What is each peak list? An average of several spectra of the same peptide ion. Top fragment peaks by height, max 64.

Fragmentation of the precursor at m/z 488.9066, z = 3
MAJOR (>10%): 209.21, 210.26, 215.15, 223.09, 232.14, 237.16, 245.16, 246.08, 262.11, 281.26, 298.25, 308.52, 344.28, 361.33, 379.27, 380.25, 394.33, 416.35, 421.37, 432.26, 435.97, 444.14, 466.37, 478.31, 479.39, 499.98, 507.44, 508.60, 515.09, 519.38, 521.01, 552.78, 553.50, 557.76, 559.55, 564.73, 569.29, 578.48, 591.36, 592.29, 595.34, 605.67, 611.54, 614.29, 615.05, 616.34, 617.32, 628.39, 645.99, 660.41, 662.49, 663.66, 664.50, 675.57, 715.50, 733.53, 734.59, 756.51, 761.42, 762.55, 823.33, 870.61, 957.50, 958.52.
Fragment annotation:
  215.15 y(2)-NH3
  232.14 y(2)
  361.33 b(3) or y(3)-H2O
  379.27 y(3)
  380.25 y(3) 13C
  435.97 y(8)²⁺
  478.31 y(4)
  479.39 y(9)²⁺
  552.78 y(10)²⁺
  591.36 y(5)
  595.34 b(5)
  645.99 b(12)²⁺ or y(11)²⁺
  662.49 y(6)
  733.53 y(7)
  734.59 y(7) 13C
  870.61 y(8)
  957.50 y(9)
  958.52 y(9) 13C
Rank 1: SSWM[+15.9949]SHAALVFGR
ID confidence: 99%
Runners-up: none in contention
PTMs: oxidation on M4; Formula: C65H97N19O18S; Calculated monoisotopic mass: 1463.6980 Da; Share of listed intensity explained: 31%; Bond coverage: 9 of 12; From protein: Uncharacterized tRNA/rRNA methyltransferase LasT (lasT, P37005)

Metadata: Sample organism: Escherichia coli. Peptides were fragmented with HCD. Fragments were measured at unit resolution, so match them within 0.5 m/z.